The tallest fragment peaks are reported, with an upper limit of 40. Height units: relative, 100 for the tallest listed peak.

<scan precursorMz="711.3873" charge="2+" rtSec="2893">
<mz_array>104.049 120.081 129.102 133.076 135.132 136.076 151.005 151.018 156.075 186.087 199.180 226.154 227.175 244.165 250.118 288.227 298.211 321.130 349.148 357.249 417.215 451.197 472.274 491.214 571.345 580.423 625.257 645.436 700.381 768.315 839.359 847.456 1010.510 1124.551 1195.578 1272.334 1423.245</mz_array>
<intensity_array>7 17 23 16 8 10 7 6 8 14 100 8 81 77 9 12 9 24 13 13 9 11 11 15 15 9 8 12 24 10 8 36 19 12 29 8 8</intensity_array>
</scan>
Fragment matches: y2 +PK 244.165, y3 +I 357.249, y4 +D 472.274, y5 +V 571.345, y6 +E 700.381, y7 +F 847.456, y8 +Y 1010.510, y9 +N 1124.551, y10 +A 1195.578, b2 +LL 227.175, b3 +A 298.211, y1-H2O 129.102, y2-H2O 226.154, a2 199.180, int. AN 186.087, int. ANY 349.148, int. FEVD 491.214, immonium F 120.081, immonium Y 136.076
Potential peptides: {"LLANYFEVDIPK": 0.99}
Chemical formula: C68H104N14O19
Theoretical neutral mass: 1420.7602 Da
Precursor error: -0.1 ppm
Intensity explained: 74%
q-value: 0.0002
From protein: Protein argonaute-1 (AGO1, Q9UL18)
Residues: 38-49
Observed mass: 1420.760 Da

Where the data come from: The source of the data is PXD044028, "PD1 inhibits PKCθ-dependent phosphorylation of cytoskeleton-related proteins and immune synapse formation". Origin (species): Homo sapiens. Conditions of this sample: material: primary CD4 T cells; extract: anti-PKCθ immunoprecipitation. Proteolysis: trypsin.